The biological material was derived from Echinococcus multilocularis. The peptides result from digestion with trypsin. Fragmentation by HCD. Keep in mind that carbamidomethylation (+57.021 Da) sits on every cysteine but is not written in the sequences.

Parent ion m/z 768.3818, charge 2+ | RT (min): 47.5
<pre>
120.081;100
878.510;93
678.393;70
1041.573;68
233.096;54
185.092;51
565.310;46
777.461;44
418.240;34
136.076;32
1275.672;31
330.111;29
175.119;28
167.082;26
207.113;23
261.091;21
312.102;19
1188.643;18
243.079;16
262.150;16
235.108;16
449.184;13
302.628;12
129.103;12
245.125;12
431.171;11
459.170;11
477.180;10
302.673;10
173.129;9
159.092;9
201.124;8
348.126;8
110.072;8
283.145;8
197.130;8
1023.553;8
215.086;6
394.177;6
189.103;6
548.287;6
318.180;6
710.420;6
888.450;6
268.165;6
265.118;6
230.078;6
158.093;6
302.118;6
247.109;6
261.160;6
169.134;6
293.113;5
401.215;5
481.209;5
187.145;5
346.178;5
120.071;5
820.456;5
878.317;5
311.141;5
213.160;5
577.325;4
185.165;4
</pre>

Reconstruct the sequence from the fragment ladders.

Charge 2+ and m/z 768.3818 put the neutral mass of the precursor at 1534.749 Da.

y-ion ladder, read starting at the C-terminus, from H2O plus a proton (19.018):
y1 175.119: +156.101 = R
y2 262.150: +87.031 = S
y(n) 418.240: +156.090 = a gap (could be R, or G + V, in either order)
y(n) 565.310: +147.070 = F
y(n) 678.393: +113.083 = L/I
y(n) 777.461: +99.068 = V
y(n) 878.510: +101.049 = T
y(n) 1041.573: +163.063 = Y
y(n) 1188.643: +147.070 = F
y(n) 1275.672: +87.029 = S
Subtracting the last y ion from MH+: 260.08 = a gap (could be E + M, in either order)

b series from the N-terminal end, starting value H+ (1.007):
b2 261.091: +260.084 = a gap (could be E + M, in either order)
b3 348.126: +87.035 = S

The steps fix [260.084 Da]SFYTVLF[156.090 Da]SR, where a mass stands for residues that they leave open. L stands for leucine or isoleucine, which have the same mass.

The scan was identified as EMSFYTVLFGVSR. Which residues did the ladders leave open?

EM accounts for the 260.084 gap (calc. 260.083).
GV accounts for the 156.090 gap (calc. 156.090).
The whole peptide comes to 1534.749 Da, against 1534.749 measured.

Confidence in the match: 99%
Peak assignments: 120.081 immonium F, 136.076 immonium Y, 158.093 y1-NH3, 173.129 int TV-CO, 175.119 y1, 185.165 int VL-CO, 201.124 int TV, 207.113 int SF-CO, 213.160 int VL, 233.096 a2, 235.108 int SF, 243.079 b2-H2O, 245.125 y2-NH3, 247.109 int YT-H2O, 261.091 b2, 261.160 int LF, 262.150 y2, 265.118 int YT, 283.145 int FY-CO, 311.141 int FY, 318.180 int LFG, 330.111 b3-H2O, 348.126 b3, 401.215 y4-NH3, 418.240 y4, 477.180 b4-H2O, 548.287 y5-NH3, 565.310 y5, 678.393 y6, 777.461 y7, 878.510 y8, 1041.573 y9, 1188.643 y10, 1275.672 y11